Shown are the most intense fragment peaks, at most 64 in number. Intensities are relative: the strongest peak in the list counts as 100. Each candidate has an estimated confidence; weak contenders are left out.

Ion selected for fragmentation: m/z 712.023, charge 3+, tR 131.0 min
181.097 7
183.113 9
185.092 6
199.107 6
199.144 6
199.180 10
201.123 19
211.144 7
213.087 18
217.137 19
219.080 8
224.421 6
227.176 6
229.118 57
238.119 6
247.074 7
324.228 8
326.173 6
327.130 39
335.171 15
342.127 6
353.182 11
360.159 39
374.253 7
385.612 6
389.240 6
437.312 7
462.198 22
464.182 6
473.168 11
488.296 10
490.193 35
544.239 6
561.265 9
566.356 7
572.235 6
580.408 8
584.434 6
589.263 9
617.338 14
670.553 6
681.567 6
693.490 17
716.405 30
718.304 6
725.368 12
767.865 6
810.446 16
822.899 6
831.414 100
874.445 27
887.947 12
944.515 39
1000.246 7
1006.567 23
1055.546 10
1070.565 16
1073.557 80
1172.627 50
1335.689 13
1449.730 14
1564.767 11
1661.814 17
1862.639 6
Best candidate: IDMIPDNYVELDVENARK
Match probability: 99%
Theoretical neutral mass: 2133.0412 Da
Matched intensity: 66%
Source protein: Probable transcriptional regulatory protein CT1665 (CT1665, Q8KBW7)
Protein positions: 200-217
Organism: Chlorobaculum tepidum
Precursor neutral mass: 2133.047 Da
Stretches of unproven order: I1-D2, L11-D12, A16-K18
Ions assigned: 185.09 internal-PD-CO | 201.12 a2 | 211.14 internal-IP | 213.09 internal-PD | 219.08 internal-DM-CO | 229.12 b2 | 247.07 internal-DM | 326.17 internal-IPD | 327.13 internal-PDN | 360.16 b3 | 374.25 y3 | 488.30 y4 | 490.19 internal-PDNY | 589.26 internal-PDNYV | 617.34 y5 | 716.41 y6 | 718.30 internal-PDNYVE | 725.37 y12++ | 822.90 y14-NH3++ | 831.41 y14++ | 887.95 y15++ | 944.52 y8 | 1055.55 y9-H2O | 1073.56 y9 | 1172.63 y10 | 1335.69 y11 | 1449.73 y12 | 1564.77 y13 | 1661.81 y14

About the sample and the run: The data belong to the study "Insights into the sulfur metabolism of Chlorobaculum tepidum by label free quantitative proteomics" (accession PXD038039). Sample organism: Chlorobaculum tepidum TLS. Sample details: material: whole cell lysate; time: 40 hours post incubation. The digestion used trypsin. Fragmentation = HCD.